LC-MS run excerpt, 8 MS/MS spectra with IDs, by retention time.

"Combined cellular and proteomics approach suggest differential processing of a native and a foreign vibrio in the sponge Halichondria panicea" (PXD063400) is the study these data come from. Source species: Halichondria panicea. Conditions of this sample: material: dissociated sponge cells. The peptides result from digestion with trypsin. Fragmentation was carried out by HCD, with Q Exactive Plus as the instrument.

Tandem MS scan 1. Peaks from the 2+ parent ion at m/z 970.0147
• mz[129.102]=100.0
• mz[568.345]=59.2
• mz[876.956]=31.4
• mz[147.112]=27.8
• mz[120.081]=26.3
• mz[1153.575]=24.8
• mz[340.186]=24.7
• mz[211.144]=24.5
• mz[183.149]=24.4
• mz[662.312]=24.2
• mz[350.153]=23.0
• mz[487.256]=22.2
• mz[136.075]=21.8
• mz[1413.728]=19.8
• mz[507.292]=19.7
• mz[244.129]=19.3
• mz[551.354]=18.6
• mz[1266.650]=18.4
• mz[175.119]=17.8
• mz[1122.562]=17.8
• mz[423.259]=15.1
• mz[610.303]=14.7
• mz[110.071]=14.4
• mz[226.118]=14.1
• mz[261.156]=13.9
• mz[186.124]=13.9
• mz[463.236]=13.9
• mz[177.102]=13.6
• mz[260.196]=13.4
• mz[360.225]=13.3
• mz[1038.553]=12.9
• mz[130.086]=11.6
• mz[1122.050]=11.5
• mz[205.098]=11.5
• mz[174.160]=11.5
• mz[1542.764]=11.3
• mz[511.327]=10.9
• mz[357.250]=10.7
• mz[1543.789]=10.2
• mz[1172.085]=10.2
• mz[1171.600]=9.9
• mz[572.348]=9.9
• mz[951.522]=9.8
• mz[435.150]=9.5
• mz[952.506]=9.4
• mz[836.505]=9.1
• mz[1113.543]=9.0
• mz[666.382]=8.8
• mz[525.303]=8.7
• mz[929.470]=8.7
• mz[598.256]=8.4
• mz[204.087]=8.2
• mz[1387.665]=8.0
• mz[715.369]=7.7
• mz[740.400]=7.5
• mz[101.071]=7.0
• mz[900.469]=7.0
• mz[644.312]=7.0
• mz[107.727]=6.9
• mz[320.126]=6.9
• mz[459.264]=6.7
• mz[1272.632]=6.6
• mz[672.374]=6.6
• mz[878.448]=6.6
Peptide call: GKPLEFLDSDAVDKYIK picked at isotope +1
Probability: 0.99
Calculated mass: 1937.0146 Da
Explained intensity: 49%
Cleavages seen: 12 of 16
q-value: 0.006
Protein: Proteasome subunit alpha type (A0A3S8NUZ9)
Ion assignments: 120.081 -> F immonium | 129.102 -> y1-18 | 130.086 -> y1-17 | 136.075 -> Y immonium | 147.112 -> y1 | 186.124 -> b2 | 260.196 -> y2 | 340.186 -> int. PLE | 423.259 -> y3 | 487.256 -> int. PLEF | 507.292 -> b5-18 | 525.303 -> b5 | 551.354 -> y4 | 666.382 -> y5 | 672.374 -> b6 | 715.369 -> int. PLEFLD | 876.956 -> y15^2 | 900.469 -> b8 | 951.522 -> y8 | 1038.553 -> y9 | 1153.575 -> y10 | 1266.650 -> y11 | 1272.632 -> b12 | 1387.665 -> b13 | 1413.728 -> y12 | 1542.764 -> y13

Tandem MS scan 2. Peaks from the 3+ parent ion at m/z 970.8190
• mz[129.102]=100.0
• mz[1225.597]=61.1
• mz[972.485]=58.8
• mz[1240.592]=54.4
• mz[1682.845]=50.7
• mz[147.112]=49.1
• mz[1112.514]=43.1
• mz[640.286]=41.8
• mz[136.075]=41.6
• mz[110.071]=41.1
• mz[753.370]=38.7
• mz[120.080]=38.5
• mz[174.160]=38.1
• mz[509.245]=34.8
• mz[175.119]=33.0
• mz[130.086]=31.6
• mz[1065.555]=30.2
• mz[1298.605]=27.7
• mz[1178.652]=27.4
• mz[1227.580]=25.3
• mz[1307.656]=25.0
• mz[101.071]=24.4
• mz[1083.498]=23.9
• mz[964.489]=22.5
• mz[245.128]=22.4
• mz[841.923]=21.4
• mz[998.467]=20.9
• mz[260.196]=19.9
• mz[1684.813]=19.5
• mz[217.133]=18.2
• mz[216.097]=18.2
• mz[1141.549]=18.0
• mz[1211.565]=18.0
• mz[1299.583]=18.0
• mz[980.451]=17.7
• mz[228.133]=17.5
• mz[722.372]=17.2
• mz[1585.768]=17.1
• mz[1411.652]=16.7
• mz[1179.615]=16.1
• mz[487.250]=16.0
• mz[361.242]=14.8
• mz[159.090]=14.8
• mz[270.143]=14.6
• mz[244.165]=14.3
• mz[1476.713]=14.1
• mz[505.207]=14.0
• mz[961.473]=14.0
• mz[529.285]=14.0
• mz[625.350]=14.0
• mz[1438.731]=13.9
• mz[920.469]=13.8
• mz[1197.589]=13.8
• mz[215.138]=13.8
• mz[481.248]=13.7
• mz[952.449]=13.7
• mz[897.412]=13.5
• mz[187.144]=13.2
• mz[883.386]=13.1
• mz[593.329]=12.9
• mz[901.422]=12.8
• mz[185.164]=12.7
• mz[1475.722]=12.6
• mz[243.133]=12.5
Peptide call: INSGHMIGSTNLPFMELTNKETMTLK picked at isotope +3
Probability: 0.99
Calculated mass: 2906.4340 Da
Explained intensity: 57%
Cleavages seen: 17 of 25
Protein: Thiosulfate/3-mercaptopyruvate sulfurtransferase (A0A6C0SMR9)
Ion assignments: 110.071 -> H immonium | 120.080 -> F immonium | 129.102 -> y1-18 | 130.086 -> y1-17 | 147.112 -> y1 | 187.144 -> int. LT-28 | 215.138 -> int. LT | 216.097 -> int. TN | 217.133 -> int. PF-28 | 228.133 -> b2 | 243.133 -> int. EL | 245.128 -> int. PF | 260.196 -> y2 | 361.242 -> y3 | 481.248 -> a5 | 505.207 -> int. PFME | 509.245 -> b5 | 593.329 -> y5 | 640.286 -> b6 | 722.372 -> y6 | 753.370 -> b7 | 841.923 -> y14^2 | 897.412 -> b9 | 980.451 -> b10-18 | 998.467 -> b10 | 1065.555 -> y9 | 1112.514 -> b11 | 1178.652 -> y10 | 1225.597 -> b12 | 1438.731 -> y12 | 1585.768 -> y13 | 1682.845 -> y14

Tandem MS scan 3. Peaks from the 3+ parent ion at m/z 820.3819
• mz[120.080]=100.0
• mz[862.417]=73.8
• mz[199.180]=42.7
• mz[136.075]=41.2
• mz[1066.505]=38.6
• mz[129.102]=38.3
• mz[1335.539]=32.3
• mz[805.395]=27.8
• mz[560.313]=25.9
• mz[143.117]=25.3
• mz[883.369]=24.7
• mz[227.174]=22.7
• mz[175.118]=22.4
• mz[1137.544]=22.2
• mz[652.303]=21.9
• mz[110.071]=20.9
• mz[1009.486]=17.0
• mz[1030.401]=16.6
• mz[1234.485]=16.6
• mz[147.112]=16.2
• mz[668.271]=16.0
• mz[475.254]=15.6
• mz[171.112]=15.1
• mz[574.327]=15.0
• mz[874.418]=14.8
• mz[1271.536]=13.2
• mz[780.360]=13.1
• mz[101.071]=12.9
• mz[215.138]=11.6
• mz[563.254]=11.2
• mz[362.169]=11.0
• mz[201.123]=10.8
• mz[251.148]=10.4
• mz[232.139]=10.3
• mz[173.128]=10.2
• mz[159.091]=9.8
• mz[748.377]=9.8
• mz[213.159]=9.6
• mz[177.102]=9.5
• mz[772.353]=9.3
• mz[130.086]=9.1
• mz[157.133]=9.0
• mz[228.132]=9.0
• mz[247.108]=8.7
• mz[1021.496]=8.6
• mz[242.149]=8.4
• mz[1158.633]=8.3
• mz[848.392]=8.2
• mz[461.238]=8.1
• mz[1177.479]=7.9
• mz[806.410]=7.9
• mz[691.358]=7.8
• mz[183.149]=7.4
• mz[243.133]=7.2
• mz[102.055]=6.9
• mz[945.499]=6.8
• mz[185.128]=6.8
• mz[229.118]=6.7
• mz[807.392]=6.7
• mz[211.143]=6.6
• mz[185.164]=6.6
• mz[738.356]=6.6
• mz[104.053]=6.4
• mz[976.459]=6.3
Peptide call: LQHFSNFFGDGAAGFGGGMGGTLGR picked at isotope +1
Probability: 0.99
Calculated mass: 2457.1284 Da
Explained intensity: 44%
Cleavages seen: 12 of 24
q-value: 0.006
Protein: Nuclear factor NF-kappa-B p105 subunit (A0A6C0SMS8)
Ion assignments: 101.071 -> Q immonium | 104.053 -> M immonium | 110.071 -> H immonium | 120.080 -> F immonium | 143.117 -> int. LG-28 | 171.112 -> int. LG | 175.118 -> y1 | 215.138 -> int. TL | 232.139 -> y2 | 242.149 -> b2 | 560.313 -> y6 | 691.358 -> y7 | 748.377 -> y8 | 805.395 -> y9 | 862.417 -> y10 | 874.418 -> b7 | 1009.486 -> y11 | 1066.505 -> y12 | 1137.544 -> y13

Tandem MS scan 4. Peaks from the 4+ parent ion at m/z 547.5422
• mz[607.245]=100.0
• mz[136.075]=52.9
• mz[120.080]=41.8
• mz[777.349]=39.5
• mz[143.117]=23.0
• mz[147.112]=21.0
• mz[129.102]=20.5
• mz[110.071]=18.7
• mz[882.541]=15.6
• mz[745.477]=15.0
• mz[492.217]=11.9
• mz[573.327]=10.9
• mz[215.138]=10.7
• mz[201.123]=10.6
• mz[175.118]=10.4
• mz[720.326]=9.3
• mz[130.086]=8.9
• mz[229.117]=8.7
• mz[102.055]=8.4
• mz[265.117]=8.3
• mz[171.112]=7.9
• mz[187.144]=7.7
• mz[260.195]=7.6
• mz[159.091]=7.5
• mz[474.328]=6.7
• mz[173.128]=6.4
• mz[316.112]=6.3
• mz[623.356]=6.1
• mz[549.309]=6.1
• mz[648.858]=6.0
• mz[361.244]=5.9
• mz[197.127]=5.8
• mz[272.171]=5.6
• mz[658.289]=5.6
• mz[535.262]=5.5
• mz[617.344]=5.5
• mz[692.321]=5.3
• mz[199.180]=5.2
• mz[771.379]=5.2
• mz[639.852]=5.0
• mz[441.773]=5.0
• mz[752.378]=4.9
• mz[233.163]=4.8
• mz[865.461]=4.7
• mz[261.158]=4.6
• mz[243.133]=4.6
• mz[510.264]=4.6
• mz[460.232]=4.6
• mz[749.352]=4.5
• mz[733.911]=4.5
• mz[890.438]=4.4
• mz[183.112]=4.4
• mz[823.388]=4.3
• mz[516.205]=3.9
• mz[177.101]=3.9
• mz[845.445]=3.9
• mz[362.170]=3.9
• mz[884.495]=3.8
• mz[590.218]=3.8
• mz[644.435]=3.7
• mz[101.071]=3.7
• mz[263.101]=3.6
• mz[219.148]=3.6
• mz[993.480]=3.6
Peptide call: RYGDDLGLEDAVHTAVLTLK picked at isotope +1
Probability: 0.99
Calculated mass: 2185.1379 Da
Explained intensity: 69%
Cleavages seen: 12 of 19
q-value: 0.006
Protein: Proteasome subunit alpha type (A0A3Q8QF12)
Ion assignments: 102.055 -> E immonium | 110.071 -> H immonium | 129.102 -> y1-18 | 130.086 -> y1-17 | 136.075 -> Y immonium | 143.117 -> int. LG-28 | 147.112 -> y1 | 171.112 -> int. LG | 187.144 -> int. LT-28 | 197.127 -> int. LT-18 | 201.123 -> int. DL-28 | 215.138 -> int. LT | 229.117 -> int. DL | 243.133 -> int. LE | 260.195 -> y2 | 316.112 -> int. EDA | 361.244 -> y3 | 441.773 -> y8^2 | 474.328 -> y4 | 492.217 -> b4 | 590.218 -> b5-17 | 607.245 -> b5 | 639.852 -> y12-18^2 | 644.435 -> y6 | 648.858 -> y12^2 | 720.326 -> b6 | 733.911 -> y14^2 | 745.477 -> y7 | 749.352 -> a7 | 777.349 -> b7 | 882.541 -> y8 | 890.438 -> b8

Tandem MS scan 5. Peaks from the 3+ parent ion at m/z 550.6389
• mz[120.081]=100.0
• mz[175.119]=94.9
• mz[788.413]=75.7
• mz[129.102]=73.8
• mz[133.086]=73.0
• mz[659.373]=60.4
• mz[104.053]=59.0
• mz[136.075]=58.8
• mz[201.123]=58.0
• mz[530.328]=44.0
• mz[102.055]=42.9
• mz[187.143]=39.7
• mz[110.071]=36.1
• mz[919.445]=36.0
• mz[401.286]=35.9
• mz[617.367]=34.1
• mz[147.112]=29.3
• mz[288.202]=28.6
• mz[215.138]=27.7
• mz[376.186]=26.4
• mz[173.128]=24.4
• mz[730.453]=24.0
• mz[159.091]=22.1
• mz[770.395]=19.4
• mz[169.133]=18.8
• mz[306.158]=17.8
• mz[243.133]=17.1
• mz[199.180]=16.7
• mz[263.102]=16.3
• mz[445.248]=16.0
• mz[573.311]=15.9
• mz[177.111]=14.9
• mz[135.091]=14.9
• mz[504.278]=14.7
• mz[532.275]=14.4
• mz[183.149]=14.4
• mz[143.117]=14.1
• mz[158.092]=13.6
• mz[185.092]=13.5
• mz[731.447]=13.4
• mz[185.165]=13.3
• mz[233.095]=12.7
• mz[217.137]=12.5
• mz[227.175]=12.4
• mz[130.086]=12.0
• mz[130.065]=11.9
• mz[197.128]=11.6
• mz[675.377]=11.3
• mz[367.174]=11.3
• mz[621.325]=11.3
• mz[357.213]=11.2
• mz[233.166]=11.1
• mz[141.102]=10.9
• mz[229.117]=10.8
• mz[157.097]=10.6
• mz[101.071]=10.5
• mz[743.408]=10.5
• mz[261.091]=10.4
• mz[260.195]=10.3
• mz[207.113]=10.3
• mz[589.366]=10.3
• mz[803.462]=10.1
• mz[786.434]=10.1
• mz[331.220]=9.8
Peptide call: IKDFLLMEEELIR picked at isotope +1
Probability: 0.99
Calculated mass: 1647.8906 Da
Explained intensity: 53%
Cleavages seen: 10 of 12
Protein: 26S proteasome regulatory subunit 4 (A0A3S8NUZ7)
Ion assignments: 102.055 -> E immonium | 104.053 -> M immonium | 120.081 -> F immonium | 158.092 -> y1-17 | 175.119 -> y1 | 199.180 -> int. LL-28 | 215.138 -> int. EL-28 | 227.175 -> int. LL | 233.095 -> int. ME-28 | 243.133 -> int. EL | 261.091 -> int. ME | 263.102 -> int. DF | 288.202 -> y2 | 357.213 -> b3 | 376.186 -> int. DFL | 401.286 -> y3 | 504.278 -> b4 | 530.328 -> y4 | 573.311 -> y9^2 | 589.366 -> a5 | 617.367 -> b5 | 659.373 -> y5 | 730.453 -> b6 | 770.395 -> y6-18 | 788.413 -> y6 | 919.445 -> y7

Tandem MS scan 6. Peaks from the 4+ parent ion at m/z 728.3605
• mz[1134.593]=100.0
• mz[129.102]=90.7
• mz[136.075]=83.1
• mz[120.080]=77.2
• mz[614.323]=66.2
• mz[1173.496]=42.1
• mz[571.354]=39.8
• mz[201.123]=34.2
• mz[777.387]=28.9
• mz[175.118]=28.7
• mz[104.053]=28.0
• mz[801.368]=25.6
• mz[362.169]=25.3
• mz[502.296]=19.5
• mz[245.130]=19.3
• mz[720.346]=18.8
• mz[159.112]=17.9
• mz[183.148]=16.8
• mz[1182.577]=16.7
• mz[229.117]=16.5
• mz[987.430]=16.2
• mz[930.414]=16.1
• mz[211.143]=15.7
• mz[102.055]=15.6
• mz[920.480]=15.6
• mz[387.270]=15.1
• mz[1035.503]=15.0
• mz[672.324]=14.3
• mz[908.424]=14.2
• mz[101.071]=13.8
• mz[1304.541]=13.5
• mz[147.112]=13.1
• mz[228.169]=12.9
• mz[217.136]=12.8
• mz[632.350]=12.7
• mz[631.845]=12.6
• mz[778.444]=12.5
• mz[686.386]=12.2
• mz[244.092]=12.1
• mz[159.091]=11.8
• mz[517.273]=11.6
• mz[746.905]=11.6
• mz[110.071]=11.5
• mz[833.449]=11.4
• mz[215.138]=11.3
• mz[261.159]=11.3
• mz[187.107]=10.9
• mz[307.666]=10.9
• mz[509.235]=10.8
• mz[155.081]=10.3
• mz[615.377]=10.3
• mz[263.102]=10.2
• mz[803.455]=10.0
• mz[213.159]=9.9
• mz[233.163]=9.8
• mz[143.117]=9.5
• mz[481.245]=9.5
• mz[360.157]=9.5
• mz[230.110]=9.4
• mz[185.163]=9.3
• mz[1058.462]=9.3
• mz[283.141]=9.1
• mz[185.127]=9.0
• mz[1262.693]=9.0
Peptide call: SVDRDVEEGADMLMVKPGMAYLDIVR picked at isotope +1
Probability: 0.99
Calculated mass: 2908.4133 Da
Explained intensity: 42%
Cleavages seen: 16 of 25
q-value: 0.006
Protein: Delta-aminolevulinic acid dehydratase (A0A6C0SMS0)
Ion assignments: 102.055 -> E immonium | 104.053 -> M immonium | 136.075 -> Y immonium | 159.112 -> a2 | 175.118 -> y1 | 187.107 -> b2 | 244.092 -> int. GAD | 360.157 -> int. DML | 387.270 -> y3 | 502.296 -> y4 | 615.377 -> y5 | 631.845 -> y11^2 | 632.350 -> y11^2+i | 672.324 -> b6 | 746.905 -> y13^2 | 778.444 -> y6 | 801.368 -> b7 | 803.455 -> y14^2 | 930.414 -> b8 | 987.430 -> b9 | 1058.462 -> b10 | 1134.593 -> y10 | 1173.496 -> b11 | 1262.693 -> y11 | 1304.541 -> b12

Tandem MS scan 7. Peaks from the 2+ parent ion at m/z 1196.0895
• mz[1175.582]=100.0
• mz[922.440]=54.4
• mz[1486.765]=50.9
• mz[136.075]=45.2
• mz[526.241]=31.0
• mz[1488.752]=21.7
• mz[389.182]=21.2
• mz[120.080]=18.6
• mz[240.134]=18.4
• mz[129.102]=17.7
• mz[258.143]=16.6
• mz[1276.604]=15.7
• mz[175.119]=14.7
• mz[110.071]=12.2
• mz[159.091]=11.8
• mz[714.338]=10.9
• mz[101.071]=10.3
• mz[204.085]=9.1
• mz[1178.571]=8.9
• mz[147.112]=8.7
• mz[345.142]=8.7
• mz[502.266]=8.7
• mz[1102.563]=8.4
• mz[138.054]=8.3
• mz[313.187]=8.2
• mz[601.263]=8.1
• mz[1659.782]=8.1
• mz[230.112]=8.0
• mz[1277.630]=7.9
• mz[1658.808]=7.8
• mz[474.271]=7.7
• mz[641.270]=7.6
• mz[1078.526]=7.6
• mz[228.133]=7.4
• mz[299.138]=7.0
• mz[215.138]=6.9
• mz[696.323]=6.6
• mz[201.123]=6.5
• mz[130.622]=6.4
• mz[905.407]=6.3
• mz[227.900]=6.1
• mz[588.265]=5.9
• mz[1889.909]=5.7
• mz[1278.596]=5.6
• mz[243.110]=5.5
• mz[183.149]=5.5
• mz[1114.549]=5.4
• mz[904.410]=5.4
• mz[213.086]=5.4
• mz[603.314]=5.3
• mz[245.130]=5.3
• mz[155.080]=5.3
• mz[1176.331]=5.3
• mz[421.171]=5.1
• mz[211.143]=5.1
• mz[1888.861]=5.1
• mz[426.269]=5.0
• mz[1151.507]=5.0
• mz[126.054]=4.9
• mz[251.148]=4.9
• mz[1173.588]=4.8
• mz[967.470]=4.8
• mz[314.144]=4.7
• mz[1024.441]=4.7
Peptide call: GSLMITEGDPLTPGVPAIDGMYR picked at isotope +1
Probability: 0.99
Calculated mass: 2389.1658 Da
Explained intensity: 60%
Cleavages seen: 13 of 22
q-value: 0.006
Protein: Aminopeptidase NAALADL1 (A0A6C0SLC2)
Ion assignments: 136.075 -> Y immonium | 155.080 -> int. PG | 175.119 -> y1 | 183.149 -> int. PL-28 | 201.123 -> int. SL | 211.143 -> int. PL | 213.086 -> int. DP | 215.138 -> int. IT | 240.134 -> b3-18 | 245.130 -> int. LM | 258.143 -> b3 | 389.182 -> b4 | 474.271 -> a5 | 502.266 -> b5 | 526.241 -> y4 | 603.314 -> b6 | 641.270 -> y5 | 714.338 -> b7-18 | 904.410 -> b9 | 905.407 -> y8-17 | 922.440 -> y8 | 1078.526 -> y10 | 1114.549 -> b11 | 1175.582 -> y11 | 1486.765 -> y14 | 1658.808 -> y16

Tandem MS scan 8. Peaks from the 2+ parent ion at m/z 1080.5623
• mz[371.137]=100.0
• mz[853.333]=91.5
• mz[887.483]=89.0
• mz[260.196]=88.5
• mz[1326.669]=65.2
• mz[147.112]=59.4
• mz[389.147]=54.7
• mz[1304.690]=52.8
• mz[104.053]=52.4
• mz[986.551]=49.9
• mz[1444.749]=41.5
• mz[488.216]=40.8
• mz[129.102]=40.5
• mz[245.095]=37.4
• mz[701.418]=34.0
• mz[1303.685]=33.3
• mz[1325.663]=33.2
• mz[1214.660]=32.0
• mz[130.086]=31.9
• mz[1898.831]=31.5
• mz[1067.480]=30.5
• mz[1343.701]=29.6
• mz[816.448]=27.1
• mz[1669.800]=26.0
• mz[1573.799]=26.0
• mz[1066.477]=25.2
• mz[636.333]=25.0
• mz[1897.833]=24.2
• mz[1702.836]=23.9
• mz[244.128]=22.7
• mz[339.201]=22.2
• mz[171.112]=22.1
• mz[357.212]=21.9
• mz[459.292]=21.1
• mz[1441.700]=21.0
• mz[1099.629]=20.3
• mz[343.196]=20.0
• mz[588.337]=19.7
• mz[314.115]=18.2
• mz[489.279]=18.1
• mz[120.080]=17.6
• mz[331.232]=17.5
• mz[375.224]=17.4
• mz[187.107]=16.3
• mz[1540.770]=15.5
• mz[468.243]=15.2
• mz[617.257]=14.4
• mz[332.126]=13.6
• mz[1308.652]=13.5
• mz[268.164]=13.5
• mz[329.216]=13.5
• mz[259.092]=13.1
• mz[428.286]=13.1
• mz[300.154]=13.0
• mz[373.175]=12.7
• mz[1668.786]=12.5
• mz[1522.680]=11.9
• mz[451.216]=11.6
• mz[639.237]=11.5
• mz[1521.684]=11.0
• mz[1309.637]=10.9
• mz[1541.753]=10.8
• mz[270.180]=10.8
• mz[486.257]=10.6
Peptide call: VSVGLEETEDLVADLEQALK picked at isotope +2
Probability: 0.99
Calculated mass: 2157.1053 Da
Explained intensity: 45%
Cleavages seen: 17 of 19
Protein: cystathionine gamma-lyase (CTH, A0A6C0SNG5)
Ion assignments: 129.102 -> y1-18 | 130.086 -> y1-17 | 147.112 -> y1 | 187.107 -> b2 | 244.128 -> int. SVG | 260.196 -> y2 | 268.164 -> b3-18 | 270.180 -> int. VGL | 300.154 -> int. GLE | 331.232 -> y3 | 343.196 -> b4 | 357.212 -> int. SVGL | 459.292 -> y4 | 588.337 -> y5 | 701.418 -> y6 | 816.448 -> y7 | 887.483 -> y8 | 986.551 -> y9 | 1099.629 -> y10 | 1214.660 -> y11 | 1326.669 -> y12-17 | 1343.701 -> y12 | 1444.749 -> y13 | 1573.799 -> y14 | 1702.836 -> y15